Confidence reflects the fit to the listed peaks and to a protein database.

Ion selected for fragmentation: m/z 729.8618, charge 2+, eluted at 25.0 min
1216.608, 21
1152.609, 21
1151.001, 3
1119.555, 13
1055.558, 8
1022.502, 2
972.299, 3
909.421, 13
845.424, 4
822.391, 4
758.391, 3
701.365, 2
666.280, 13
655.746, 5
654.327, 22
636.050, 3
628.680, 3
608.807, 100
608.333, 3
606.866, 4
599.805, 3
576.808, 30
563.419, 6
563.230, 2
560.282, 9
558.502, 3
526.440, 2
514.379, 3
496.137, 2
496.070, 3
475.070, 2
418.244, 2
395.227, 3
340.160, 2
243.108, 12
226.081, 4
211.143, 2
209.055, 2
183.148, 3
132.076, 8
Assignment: NQPPLSGAVM[Oxidation]WSR, probability 90%
Calculated mass: 1457.7085 Da
Precursor mass error: +0.4 ppm
Matched intensity: 73%
Cleavages seen: 5 of 12
Protein's organism: Spironucleus salmonicida
Residues whose order the peaks leave open: N1-Q2, G7-R13
Assigned peaks:
1216.608, 21 "y11"
1152.609, 21 "y11-CH4SO"
1151.001, 3 "n/a"
1119.555, 13 "y10"
1055.558, 8 "y10-CH4SO"
1022.502, 2 "y9"
972.299, 3 "n/a"
909.421, 13 "y8"
845.424, 4 "y8-CH4SO"
822.391, 4 "y7"
758.391, 3 "y7-CH4SO"
701.365, 2 "y6-CH4SO"
666.280, 13 "n/a"
655.746, 5 "n/a"
654.327, 22 "n/a"
636.050, 3 "n/a"
628.680, 3 "n/a"
608.807, 100 "y11(2+)"
608.333, 3 "n/a"
606.866, 4 "n/a"
599.805, 3 "y11-H2O(2+)"
576.808, 30 "y11-CH4SO(2+)"
563.419, 6 "n/a"
563.230, 2 "n/a"
560.282, 9 "y10(2+)"
558.502, 3 "n/a"
526.440, 2 "n/a"
514.379, 3 "n/a"
496.137, 2 "n/a"
496.070, 3 "n/a"
475.070, 2 "n/a"
418.244, 2 "n/a"
395.227, 3 "PPLS internal"
340.160, 2 "b3"
243.108, 12 "b2"
226.081, 4 "b2-NH3"
211.143, 2 "PL internal"
209.055, 2 "n/a"
183.148, 3 "PL-CO internal"
132.076, 8 "n/a"

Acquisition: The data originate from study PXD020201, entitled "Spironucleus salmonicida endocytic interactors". Sample species: Spironucleus salmonicida. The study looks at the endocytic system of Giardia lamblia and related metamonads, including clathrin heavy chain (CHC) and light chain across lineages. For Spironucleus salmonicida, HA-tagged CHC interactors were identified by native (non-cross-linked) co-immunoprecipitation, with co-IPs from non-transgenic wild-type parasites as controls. The sample: extract: native anti-HA co-immunoprecipitation eluate. Proteins were subjected to digestion with trypsin. Mass spectrometer: Orbitrap Fusion Lumos.